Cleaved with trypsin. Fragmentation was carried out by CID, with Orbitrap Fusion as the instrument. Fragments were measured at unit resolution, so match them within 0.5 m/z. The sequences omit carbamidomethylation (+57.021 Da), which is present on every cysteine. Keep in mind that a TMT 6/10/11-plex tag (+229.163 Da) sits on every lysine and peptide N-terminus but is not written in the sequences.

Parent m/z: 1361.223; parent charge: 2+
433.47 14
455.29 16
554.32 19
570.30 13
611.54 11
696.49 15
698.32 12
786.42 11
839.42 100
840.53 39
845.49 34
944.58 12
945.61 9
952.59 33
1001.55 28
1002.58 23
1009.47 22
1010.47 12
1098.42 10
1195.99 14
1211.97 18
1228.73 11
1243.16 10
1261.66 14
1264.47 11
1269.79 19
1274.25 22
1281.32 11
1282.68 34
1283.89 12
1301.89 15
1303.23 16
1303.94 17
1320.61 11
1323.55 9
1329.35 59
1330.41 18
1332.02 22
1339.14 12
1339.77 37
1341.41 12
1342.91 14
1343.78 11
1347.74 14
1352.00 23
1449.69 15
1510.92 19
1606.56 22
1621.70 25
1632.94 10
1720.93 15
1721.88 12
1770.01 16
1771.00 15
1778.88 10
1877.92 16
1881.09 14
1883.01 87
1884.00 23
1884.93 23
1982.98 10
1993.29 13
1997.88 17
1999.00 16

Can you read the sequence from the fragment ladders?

The precursor at m/z 1361.223, charge 2+, has a neutral mass of 2720.431 Da.

y series | from C-terminus | start H2O + H+ (19.018):
y2 433.47: +414.45 = a gap consistent with G + K(+229.16)
y3 570.30: +136.83 = H
y4 698.32: +128.02 = Q
y5 845.49: +147.17 = F
y6 944.58: +99.09 = V
y7 1001.55: +56.97 = G
y(n) 1347.74: +346.19 = a gap consistent with C(+57.02) + W
y(n) 1510.92: +163.18 = Y
y(n) 1770.01: +259.09 = a gap consistent with C(+57.02) + V, or M + Q
y(n) 1883.01: +113.00 = L/I
y(n) 1997.88: +114.87 = D
The gap from the last y ion to the whole peptide (MH+) is 723.56, which corresponds to a gap consistent with H + K(+229.16), after taking off the terminal +229.16

b ions in order from the N-terminus, measured from a proton (1.007):
b(n) 455.29: +454.28 = a gap consistent with P + Q, after taking off the terminal +229.16
b(n) 554.32: +99.03 = V
b(n) 611.54: +57.22 = G
b(n) 839.42: +227.88 = a gap consistent with D + L/I, or E + V, or M + P, or N + N
b(n) 952.59: +113.17 = L/I
b(n) 1009.47: +56.88 = G
b(n) 1621.70: +612.23 = an unassigned stretch
b(n) 1720.93: +99.23 = V

From b 611.54, y 1997.88 and the neutral mass: 113.03 = L/I
From b 1009.47, y 1510.92 and the neutral mass: 202.06 = a gap consistent with A + M, or D + S, or T + T
From b 1621.70, y 1347.74 and the neutral mass: 246.99 = a gap consistent with C(+57.02) + S

These steps get as far as <454.28>VGLDLG<202.06>Y<246.99>VGVFQH<414.45>, leaving the gaps open. Mass does not tell L from I, so L stands for either.

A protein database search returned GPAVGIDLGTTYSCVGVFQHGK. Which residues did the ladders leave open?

454.28 Da is [+229.1629]-GPA, whose residues add up to 454.274.
202.06 Da is TT, whose residues add up to 202.095.
246.99 Da is SC[+57.0215], whose residues add up to 247.063.
414.45 Da is GK[+229.1629], whose residues add up to 414.279.
Total: 2720.436 Da calculated, 2720.431 Da from the precursor.

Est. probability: 99%
What each peak is: 433.47: y(2) | 455.29: b(3) | 554.32: b(4) | 570.30: y(3) | 611.54: b(5) | 696.49: a(6) | 698.32: y(4) | 839.42: b(7) | 840.53: b(7) M+1 | 845.49: y(5) | 944.58: y(6) | 952.59: b(8) | 1001.55: y(7) | 1009.47: b(9) | 1010.47: b(9) M+1 | 1347.74: y(10) | 1510.92: y(11) | 1621.70: b(14) | 1720.93: b(15) | 1721.88: b(15) M+1 | 1770.01: y(14) | 1771.00: y(14) M+1 | 1883.01: y(15) | 1884.00: y(15) M+1 | 1997.88: y(16) | 1999.00: y(16) M+1